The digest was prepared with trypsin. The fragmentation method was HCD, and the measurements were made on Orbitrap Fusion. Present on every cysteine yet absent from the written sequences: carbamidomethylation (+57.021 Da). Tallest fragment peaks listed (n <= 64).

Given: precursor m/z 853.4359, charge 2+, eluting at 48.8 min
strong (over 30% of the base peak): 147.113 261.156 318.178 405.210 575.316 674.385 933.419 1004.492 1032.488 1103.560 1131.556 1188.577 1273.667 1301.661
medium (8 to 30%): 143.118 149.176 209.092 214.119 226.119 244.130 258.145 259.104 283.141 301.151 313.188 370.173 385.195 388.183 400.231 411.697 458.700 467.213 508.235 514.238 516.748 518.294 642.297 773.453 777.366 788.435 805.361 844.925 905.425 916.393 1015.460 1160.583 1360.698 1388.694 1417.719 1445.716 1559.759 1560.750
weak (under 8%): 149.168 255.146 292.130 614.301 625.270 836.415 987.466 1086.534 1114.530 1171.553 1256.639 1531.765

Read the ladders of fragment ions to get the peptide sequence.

The 2+ precursor ion, m/z 853.4359, has neutral mass 1704.857 Da.

From a start of water plus a proton (19.018), the y ions read from the C-terminal end:
y1 147.113: +128.095 = K
y2 261.156: +114.043 = N
y3 318.178: +57.022 = G
y4 405.210: +87.032 = S
y5 518.294: +113.084 = L/I
y6 575.316: +57.022 = G
y7 674.385: +99.069 = V
y8 773.453: +99.068 = V
Between the last y ion and the whole peptide (MH+): 932.41 = a gap of unknown composition

Series: b; read from: N-terminus; start: a proton (1.007):
b? 385.195: +384.188 = a gap of unknown composition
b? 514.238: +129.043 = E
b? 642.297: +128.059 = Q
b? 805.361: +163.064 = Y
b? 933.419: +128.058 = Q
b? 1032.488: +99.069 = V
b? 1131.556: +99.068 = V
b? 1188.577: +57.021 = G
b? 1301.661: +113.084 = L/I
b? 1388.694: +87.033 = S
b? 1445.716: +57.022 = G
b? 1559.759: +114.043 = N
Between the last b ion and the whole peptide (MH+ - H2O): 128.09 = K

Putting the steps together: (384.188 Da)EQYQVVGLSGNK. This is not a full sequence. Read L as L or I.

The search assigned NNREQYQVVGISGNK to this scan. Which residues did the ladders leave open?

384.188 Da is NNR, whose residues add up to 384.187.
The whole peptide comes to 1704.854 Da, against 1704.857 measured.

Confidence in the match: 0.99
Matched peaks:
  147.113 y(1)
  244.130 y(2)-NH3
  258.145 internal GIS
  259.104 internal SGN
  261.156 y(2)
  292.130 internal QY
  301.151 y(3)-NH3
  318.178 y(3)
  385.195 b(3)
  388.183 y(4)-NH3
  405.210 y(4)
  458.700 b(7)-NH3^2+
  467.213 b(7)^2+
  508.235 b(8)-NH3^2+
  514.238 b(4)
  516.748 b(8)^2+
  518.294 y(5)
  575.316 y(6)
  614.301 a(5)
  625.270 b(5)-NH3
  642.297 b(5)
  674.385 y(7)
  773.453 y(8)
  777.366 a(6)
  805.361 b(6)
  844.925 parent-NH3^2+
  905.425 a(7)
  916.393 b(7)-NH3
  933.419 b(7)
  1004.492 a(8)
  1015.460 b(8)-NH3
  1032.488 b(8)
  1103.560 a(9)
  1114.530 b(9)-NH3
  1131.556 b(9)
  1160.583 a(10)
  1171.553 b(10)-NH3
  1188.577 b(10)
  1273.667 a(11)
  1301.661 b(11)
  1360.698 a(12)
  1388.694 b(12)
  1417.719 a(13)
  1445.716 b(13)
  1531.765 a(14)
  1559.759 b(14)
  1560.750 b(14) iso1